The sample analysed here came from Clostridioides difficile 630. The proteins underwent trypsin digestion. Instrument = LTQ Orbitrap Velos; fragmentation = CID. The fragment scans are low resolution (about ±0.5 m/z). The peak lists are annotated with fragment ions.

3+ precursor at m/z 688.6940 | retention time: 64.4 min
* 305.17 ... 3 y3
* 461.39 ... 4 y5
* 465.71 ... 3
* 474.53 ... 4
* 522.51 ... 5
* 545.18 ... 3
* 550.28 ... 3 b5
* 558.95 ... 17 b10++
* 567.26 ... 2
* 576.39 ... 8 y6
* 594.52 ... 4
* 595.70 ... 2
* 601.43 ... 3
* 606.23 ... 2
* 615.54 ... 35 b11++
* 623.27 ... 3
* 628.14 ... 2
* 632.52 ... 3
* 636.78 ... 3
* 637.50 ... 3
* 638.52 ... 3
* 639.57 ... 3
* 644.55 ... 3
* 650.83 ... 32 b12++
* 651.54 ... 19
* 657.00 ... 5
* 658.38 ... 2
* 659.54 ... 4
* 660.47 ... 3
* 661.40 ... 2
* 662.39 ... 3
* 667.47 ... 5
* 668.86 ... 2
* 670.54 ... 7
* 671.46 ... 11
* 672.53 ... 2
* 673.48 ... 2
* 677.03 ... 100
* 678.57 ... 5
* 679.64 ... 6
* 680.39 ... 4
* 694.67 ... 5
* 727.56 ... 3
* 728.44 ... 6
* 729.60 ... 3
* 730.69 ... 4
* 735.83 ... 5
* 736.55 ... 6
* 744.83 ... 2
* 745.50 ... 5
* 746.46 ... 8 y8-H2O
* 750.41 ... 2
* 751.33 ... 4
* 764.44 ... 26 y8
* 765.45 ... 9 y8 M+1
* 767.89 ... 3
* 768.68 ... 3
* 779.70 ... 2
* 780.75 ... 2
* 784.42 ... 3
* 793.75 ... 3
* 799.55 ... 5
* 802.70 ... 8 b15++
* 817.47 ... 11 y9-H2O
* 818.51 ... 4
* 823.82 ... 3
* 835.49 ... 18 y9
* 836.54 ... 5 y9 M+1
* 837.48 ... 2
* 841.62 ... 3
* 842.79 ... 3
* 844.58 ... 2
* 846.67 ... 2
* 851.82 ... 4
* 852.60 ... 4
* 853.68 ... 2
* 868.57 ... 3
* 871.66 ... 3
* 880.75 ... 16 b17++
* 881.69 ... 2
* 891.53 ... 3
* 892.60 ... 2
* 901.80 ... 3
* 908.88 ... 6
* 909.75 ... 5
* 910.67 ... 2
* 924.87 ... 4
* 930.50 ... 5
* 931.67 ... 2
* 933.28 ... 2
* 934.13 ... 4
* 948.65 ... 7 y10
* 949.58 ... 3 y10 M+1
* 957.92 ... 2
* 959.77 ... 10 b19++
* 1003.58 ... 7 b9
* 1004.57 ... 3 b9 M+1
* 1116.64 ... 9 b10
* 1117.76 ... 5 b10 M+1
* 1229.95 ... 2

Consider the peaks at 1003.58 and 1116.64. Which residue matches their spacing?
Difference 113.06, in line with leucine or isoleucine (L/I) (residue mass 113.08).

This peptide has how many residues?
20 residues.

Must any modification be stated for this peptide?
No, nothing to report.

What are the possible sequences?
DFVGMKEPVLLASTDGVGTK, secure

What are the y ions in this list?
y3, y5, y6, y8, y9 and y10.

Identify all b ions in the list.
b5, b9, b10, b11, b12, b15, b17 and b19.

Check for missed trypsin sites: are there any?
Missed sites: 1, after K6.